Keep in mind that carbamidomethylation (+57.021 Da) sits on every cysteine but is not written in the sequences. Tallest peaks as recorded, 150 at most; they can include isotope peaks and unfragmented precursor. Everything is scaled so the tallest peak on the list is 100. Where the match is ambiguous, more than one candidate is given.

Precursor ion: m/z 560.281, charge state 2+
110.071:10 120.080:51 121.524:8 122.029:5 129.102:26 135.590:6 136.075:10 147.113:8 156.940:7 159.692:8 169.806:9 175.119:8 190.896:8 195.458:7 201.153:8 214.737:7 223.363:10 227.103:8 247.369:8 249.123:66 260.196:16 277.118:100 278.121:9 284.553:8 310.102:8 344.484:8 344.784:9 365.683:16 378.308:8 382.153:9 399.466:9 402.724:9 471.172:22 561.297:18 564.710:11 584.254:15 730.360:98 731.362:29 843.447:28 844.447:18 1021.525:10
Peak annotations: 147.113 is y1+, 260.196 is y2+, 730.360 is y6+, 365.683 is y6++, 843.447 is y7+, 277.118 is b2+, 129.102 is y1-H2O+, 249.123 is a2+, 227.103 is int. PE, 471.172 is int. PEED, 584.254 is int. PEEDL, 120.080 is Imm-F, 278.121 is b2+ isotope, 731.362 is y6+ isotope, 844.447 is y7+ isotope
Best hit: FEIPEEDLK 95%
PTMs: none; Intensity explained: 69%; Taxon: Flavobacterium johnsoniae; Measured neutral mass: 1118.547 Da

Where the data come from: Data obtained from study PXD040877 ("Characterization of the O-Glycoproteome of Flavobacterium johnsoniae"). Biological source: Flavobacterium johnsoniae UW101. Sample details: strain: UW101; extract: SDS-PAGE gel bands, trypsin digest. The proteins underwent trypsin digestion. Which instrument? Orbitrap Fusion Lumos.